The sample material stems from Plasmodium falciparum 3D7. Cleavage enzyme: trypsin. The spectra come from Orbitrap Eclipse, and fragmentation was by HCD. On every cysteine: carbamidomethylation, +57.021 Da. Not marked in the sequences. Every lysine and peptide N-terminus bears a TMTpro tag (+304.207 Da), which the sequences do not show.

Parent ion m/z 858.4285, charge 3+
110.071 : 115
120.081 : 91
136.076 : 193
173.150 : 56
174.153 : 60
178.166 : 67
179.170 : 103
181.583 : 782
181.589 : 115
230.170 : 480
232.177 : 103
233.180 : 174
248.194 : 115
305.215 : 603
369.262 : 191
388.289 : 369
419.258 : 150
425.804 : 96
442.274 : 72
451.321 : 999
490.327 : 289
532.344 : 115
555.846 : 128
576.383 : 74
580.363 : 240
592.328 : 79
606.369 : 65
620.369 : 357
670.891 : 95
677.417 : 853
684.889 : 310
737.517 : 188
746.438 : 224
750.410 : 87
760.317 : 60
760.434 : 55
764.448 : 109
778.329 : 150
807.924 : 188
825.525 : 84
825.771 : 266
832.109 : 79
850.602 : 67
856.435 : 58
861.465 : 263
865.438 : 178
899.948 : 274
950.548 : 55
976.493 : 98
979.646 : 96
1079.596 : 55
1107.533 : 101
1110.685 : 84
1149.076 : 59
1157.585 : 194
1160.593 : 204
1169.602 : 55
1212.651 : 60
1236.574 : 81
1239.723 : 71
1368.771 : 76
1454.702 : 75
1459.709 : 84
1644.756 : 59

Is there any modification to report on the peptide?
The answer is yes: phosphorylation on S10.

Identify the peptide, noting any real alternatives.
KLEMEEMDDS(+79.97)PEK
Probability: 99%

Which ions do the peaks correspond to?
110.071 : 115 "none"
120.081 : 91 "none"
136.076 : 193 "none"
173.150 : 56 "none"
174.153 : 60 "none"
178.166 : 67 "none"
179.170 : 103 "none"
181.583 : 782 "none"
181.589 : 115 "none"
230.170 : 480 "none"
232.177 : 103 "none"
233.180 : 174 "none"
248.194 : 115 "none"
305.215 : 603 "cleaved tag"
369.262 : 191 "b1(2+)"
388.289 : 369 "none"
419.258 : 150 "none"
425.804 : 96 "b2(2+)"
442.274 : 72 "none"
451.321 : 999 "y1"
490.327 : 289 "b3(2+)"
532.344 : 115 "none"
555.846 : 128 "b4(2+)"
576.383 : 74 "none"
580.363 : 240 "y2"
592.328 : 79 "none"
606.369 : 65 "none"
620.369 : 357 "b5(2+)"
670.891 : 95 "none"
677.417 : 853 "y3"
684.889 : 310 "b6(2+)"
737.517 : 188 "b1"
746.438 : 224 "y4-98"
750.410 : 87 "b7(2+)"
760.317 : 60 "none"
760.434 : 55 "none"
764.448 : 109 "none"
778.329 : 150 "none"
807.924 : 188 "b8(2+)"
825.525 : 84 "none"
825.771 : 266 "p-98(3+)"
832.109 : 79 "none"
850.602 : 67 "b2"
856.435 : 58 "b9-18(2+)"
861.465 : 263 "y5-98"
865.438 : 178 "b9(2+)"
899.948 : 274 "b10-98(2+)"
950.548 : 55 "none"
976.493 : 98 "y6-98"
979.646 : 96 "b3"
1079.596 : 55 "none"
1107.533 : 101 "y7-98"
1110.685 : 84 "b4"
1149.076 : 59 "none"
1157.585 : 194 "none"
1160.593 : 204 "none"
1169.602 : 55 "none"
1212.651 : 60 "none"
1236.574 : 81 "y8-98"
1239.723 : 71 "b5"
1368.771 : 76 "b6"
1454.702 : 75 "none"
1459.709 : 84 "none"
1644.756 : 59 "none"